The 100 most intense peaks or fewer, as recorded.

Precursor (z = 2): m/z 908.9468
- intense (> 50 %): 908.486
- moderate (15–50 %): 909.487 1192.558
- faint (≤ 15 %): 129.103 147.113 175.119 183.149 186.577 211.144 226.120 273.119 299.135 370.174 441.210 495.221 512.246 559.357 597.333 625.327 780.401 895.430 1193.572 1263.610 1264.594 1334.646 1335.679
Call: LPSNAAAPEAN[Deamidated]GYHYLK
Probability correct: 90%
Elemental formula: C82H121N21O26 | Calculated monoisotopic mass: 1815.8792 Da | Precursor mass error: -0.1 ppm | Bond coverage: 7 of 16 | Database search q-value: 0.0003 | Protein: Cyclic nucleotide-binding domain protein (MXAN_4084, Q1D511) | Location: 247-263 | Order not shown by the fragments: L1-P2, S3-A5, P8-A10, G12-L16
Peak annotations:
147.113  y1 +K
780.401  y6
895.430  y7 +N[Deamidated]
1192.558  y10 +PEA
1263.610  y11 +A
1334.646  y12 +A
211.144  b2 +LP
625.327  b7
129.103  y1-H2O
183.149  a2
597.333  a7
273.119  internal SNA
299.135  internal PSN
370.174  internal PSNA
441.210  internal PSNAA
512.246  internal PSNAAA

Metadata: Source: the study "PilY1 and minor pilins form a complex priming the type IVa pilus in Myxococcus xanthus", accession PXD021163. The biological material was derived from Myxococcus xanthus DK 1622. The study asks how PilY1 and four minor pilins contribute to type IVa pilus extension in Myxococcus xanthus. Label-free proteomics was used on whole-cell extracts of cells grown on CTT agar and on pull-downs of tagged PilY1.3 or PilW3 against tagged GFP controls, to find interaction partners within the pilus machine. Recorded for this sample: strain: DK1622 derivative. The digestion used trypsin. Mass spectrometer: Q Exactive.